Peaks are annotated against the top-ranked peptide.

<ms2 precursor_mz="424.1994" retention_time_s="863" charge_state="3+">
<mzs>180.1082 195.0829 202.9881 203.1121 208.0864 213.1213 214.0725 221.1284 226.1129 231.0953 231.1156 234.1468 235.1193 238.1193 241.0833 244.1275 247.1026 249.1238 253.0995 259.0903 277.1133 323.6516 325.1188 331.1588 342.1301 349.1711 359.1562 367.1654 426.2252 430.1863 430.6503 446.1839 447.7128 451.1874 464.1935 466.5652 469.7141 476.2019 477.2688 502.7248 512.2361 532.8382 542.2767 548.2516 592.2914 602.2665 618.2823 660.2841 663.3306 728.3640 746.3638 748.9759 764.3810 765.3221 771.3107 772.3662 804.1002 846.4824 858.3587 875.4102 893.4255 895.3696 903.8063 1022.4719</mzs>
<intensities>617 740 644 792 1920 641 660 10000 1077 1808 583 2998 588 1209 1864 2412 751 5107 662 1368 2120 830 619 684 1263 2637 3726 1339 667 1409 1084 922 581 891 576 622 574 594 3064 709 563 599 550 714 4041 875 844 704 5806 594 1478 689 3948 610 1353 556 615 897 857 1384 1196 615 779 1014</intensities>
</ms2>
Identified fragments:
234.1468 → y2 +SK
349.1711 → y3 +D
477.2688 → y4 +K
592.2914 → y5 +D
663.3306 → y6 +A
764.3810 → y7 +T
893.4255 → y8 +E
1022.4719 → y9 +E
249.1238 → b2 +TF
331.1588 → y3-H2O
323.6516 → y6-NH3^2
746.3638 → y7-H2O
875.4102 → y8-H2O
502.7248 → y9-H2O^2
231.1156 → b2-H2O
221.1284 → a2
359.1562 → internal DKD
Assignment: TFEETADKDSK - 90%
PTMs: none
Chemical formula: C53H83N13O23
Calculated mass: 1269.5725 Da
Bond coverage: 8 of 10
Protein: Bile acid-CoA:amino acid N-acyltransferase (Baat, Q63276)
Protein positions: 298-308
Neutral mass: 1269.576 Da
Residues whose order the peaks leave open: T1-F2, S10-K11

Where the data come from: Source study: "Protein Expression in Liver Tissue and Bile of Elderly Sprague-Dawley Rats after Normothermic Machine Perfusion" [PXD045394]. The analysed material came from Rattus norvegicus. The enzyme used for digestion was trypsin. Spectra were acquired on impact II.